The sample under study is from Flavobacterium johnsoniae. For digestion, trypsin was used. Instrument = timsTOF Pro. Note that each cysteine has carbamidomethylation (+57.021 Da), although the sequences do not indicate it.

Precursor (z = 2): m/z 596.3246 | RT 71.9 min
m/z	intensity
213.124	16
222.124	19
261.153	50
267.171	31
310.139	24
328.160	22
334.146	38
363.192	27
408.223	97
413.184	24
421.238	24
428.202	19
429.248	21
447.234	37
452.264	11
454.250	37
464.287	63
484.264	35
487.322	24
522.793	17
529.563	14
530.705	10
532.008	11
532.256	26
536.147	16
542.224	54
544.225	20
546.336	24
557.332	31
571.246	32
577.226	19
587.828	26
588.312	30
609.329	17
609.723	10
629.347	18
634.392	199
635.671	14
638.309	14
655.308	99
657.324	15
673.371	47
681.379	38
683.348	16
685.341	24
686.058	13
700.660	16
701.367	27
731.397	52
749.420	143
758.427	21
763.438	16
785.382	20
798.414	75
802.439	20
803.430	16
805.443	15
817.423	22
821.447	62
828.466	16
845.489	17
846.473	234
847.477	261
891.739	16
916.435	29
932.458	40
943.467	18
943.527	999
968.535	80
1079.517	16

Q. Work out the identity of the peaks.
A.
464.287  y4
634.392  y6
749.420  y7
846.473  y8
943.527  y9
522.793  y10^2
932.458  b9
310.139  internal PPN[+0.9840]

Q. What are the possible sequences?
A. FTPPN[+0.9840]GIFGLK
Confidence in the match: high

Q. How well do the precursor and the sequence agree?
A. From the calculated m/z, 596.3241, an error of +0.9 ppm follows.

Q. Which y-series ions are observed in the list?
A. y4, y6, y7, y8, y9 and y10.

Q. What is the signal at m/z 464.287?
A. m/z 464.287 = y4; the last 4 residues (FGLK), charge 1+.

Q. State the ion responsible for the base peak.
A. For m/z 943.527, the assignment is y9: the last 9 residues (PPNGIFGLK), charge 1+.